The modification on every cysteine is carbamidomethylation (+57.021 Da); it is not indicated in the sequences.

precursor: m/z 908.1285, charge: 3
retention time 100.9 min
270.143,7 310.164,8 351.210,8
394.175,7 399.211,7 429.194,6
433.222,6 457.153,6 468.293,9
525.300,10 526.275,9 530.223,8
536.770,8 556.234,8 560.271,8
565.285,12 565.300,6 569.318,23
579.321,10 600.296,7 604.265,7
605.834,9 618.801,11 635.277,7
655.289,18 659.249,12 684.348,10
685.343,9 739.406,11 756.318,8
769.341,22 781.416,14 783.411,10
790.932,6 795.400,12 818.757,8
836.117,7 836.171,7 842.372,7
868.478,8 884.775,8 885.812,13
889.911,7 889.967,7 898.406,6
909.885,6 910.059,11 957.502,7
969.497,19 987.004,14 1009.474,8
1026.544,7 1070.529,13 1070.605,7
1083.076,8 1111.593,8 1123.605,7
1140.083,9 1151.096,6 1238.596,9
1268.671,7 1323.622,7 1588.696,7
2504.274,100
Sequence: AFPEDDVVNPISAVVVTWVDVASHR
Assignment confidence: fairly high
Other possibilities: n/a
PTMs: none | Theoretical neutral mass: 2721.3762 Da | Precursor mass error: -4.6 ppm | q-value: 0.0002 | Residues the ladder does not order: A1-F2, P3-N9, P10-V14, V21-A22, S23-R25
Peak labels:
  399.211 y3
  569.318 y5
  684.348 y6
  783.411 y7
  969.497 y8
  1070.529 y9
  1268.671 y11
  868.478 y16^2
  2504.274 y23
  756.318 b7-H2O
  457.153 int PEDD
  655.289 int PEDDVV

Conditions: Digest: trypsin. Which instrument? timsTOF Pro.